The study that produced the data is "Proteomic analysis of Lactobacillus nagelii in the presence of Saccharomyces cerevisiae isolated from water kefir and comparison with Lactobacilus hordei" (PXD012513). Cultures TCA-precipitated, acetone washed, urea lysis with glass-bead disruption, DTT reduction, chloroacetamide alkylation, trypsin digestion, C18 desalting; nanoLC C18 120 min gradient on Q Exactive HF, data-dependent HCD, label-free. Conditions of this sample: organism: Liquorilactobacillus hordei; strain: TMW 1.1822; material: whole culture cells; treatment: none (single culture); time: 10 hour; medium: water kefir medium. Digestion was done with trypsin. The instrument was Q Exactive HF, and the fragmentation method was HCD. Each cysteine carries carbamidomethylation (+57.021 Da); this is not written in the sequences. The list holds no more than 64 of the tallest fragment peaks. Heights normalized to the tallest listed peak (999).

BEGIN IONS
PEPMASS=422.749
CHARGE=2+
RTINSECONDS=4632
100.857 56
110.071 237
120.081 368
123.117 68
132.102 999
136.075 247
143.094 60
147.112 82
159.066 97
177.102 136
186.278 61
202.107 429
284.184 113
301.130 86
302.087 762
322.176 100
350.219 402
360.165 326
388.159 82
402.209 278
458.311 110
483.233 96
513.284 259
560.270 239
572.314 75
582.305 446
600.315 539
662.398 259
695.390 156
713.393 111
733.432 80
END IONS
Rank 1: VIHYSLI
Confidence in the match: 95%
Close rivals: none close
Modified residues: none
Chemical formula: C41H65N9O10
Protein: carbonic anhydrase (BSQ49_00940, A0A3Q8C8H1)
Protein positions: 211-217
Peak labels: immonium H (110.071), y1 (132.102), immonium Y (136.075), internal HY (301.130), b3 (350.219), internal HYS (388.159), b4 (513.284), b5-H2O (582.305), b5 (600.315), b6-H2O (695.390), b6 (713.393)